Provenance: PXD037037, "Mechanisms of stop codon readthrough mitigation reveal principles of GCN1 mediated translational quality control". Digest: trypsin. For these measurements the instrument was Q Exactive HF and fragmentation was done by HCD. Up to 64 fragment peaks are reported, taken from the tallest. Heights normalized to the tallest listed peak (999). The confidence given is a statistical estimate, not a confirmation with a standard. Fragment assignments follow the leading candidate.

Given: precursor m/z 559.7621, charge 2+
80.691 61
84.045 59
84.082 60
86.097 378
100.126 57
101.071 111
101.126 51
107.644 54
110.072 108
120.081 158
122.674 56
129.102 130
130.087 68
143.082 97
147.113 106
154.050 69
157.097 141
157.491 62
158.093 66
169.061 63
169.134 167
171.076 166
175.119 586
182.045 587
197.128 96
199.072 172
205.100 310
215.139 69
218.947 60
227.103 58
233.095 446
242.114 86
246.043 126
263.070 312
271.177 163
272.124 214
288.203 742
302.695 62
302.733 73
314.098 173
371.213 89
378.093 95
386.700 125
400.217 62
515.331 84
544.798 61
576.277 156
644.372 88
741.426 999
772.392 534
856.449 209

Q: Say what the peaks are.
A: 84.05 E-H2O immonium; 86.10 L/I immonium; 101.07 Q immonium; 158.09 y1-NH3; 175.12 y1; 199.07 b2-CH4SO; 227.10 int(PE); 263.07 b2; 271.18 y2-NH3; 288.20 y2; 314.10 b3-CH4SO; 371.21 y6++; 378.09 b3; 515.33 y4; 644.37 y5; 741.43 y6; 856.45 y7

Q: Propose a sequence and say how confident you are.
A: DM[+15.9949]DPEQVLR, 0.99

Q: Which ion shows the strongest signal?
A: The peak at m/z 741.426 comes from y6, that is, the last 6 residues (PEQVLR), charge 1+.

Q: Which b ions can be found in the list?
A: b2 and b3.

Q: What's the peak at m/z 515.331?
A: m/z 515.331 corresponds to y4, i.e. the last 4 residues (QVLR), charge 1+.

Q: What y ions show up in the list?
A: y1, y2, y4, y5, y6 and y7.